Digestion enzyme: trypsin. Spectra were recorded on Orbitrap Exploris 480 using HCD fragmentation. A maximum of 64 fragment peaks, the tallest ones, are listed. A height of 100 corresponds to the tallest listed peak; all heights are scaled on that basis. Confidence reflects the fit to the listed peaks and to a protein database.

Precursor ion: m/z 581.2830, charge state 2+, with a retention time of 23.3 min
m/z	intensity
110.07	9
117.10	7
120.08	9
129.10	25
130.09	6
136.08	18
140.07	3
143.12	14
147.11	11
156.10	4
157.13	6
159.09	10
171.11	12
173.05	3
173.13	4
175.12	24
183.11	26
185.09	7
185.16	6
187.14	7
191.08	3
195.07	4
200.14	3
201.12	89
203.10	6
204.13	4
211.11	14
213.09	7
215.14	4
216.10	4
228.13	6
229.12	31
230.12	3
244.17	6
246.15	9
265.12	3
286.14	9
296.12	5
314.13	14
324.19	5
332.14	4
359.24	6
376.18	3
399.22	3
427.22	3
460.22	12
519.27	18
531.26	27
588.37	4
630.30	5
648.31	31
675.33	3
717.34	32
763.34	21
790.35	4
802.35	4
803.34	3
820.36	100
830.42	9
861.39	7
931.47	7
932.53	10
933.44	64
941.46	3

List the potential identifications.
EVLGDEC(cam)LAR
Probability correct: 99%

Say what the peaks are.
143.12 (internal-LG-CO) | 171.11 (internal-LG) | 173.05 (internal-GD) | 175.12 (y1) | 201.12 (a2) | 211.11 (b2-H2O) | 229.12 (b2) | 246.15 (y2) | 286.14 (internal-LGD) | 324.19 (b3-H2O) | 359.24 (y3) | 399.22 (b4) | 519.27 (y4) | 630.30 (y5-H2O) | 648.31 (y5) | 763.34 (y6) | 802.35 (y7-H2O) | 820.36 (y7) | 933.44 (y8)

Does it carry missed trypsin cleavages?
None were missed.

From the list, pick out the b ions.
b2 and b4.